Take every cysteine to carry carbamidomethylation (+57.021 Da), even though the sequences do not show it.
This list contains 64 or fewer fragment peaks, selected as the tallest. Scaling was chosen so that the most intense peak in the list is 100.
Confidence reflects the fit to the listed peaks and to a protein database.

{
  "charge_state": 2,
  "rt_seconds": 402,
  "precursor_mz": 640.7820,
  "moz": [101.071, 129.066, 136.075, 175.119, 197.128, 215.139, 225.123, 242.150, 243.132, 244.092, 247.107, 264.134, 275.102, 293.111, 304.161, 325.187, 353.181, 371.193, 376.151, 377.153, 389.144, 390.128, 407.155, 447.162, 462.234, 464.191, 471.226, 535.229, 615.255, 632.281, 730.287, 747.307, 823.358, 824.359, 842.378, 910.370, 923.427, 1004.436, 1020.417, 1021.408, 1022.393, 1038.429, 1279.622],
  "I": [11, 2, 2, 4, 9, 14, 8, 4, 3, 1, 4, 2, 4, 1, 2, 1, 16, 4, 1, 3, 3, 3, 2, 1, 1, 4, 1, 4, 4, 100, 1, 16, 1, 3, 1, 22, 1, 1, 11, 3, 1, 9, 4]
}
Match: ELQYDPACER
Confidence in the match: almost certain
Lower-ranked matches: nothing close
PTMs: only the fixed ones | Theoretical neutral mass: 1279.5503 Da | Precursor mass error: -0.7 ppm | Backbone bonds with an ion: 8 of 9 | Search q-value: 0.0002
Ion assignments:
  175.119 y1+
  304.161 y2+
  464.191 y3+
  535.229 y4+
  632.281 y5+
  747.307 y6+
  910.370 y7+
  1038.429 y8+
  243.132 b2+
  371.193 b3+
  447.162 y3-NH3+
  615.255 y5-NH3+
  730.287 y6-NH3+
  1020.417 y8-H2O+
  1021.408 y8-NH3+
  225.123 b2-H2O+
  353.181 b3-H2O+
  215.139 a2+
  242.150 int. LQ
  376.151 int. YDP
  407.155 int. QYD
  101.071 Imm-Q
  136.075 Imm-Y

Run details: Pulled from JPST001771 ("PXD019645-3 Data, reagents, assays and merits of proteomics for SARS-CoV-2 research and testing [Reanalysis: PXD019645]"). Recorded for this sample: material: cells. The digestion used trypsin. The instrument was Orbitrap Fusion Lumos.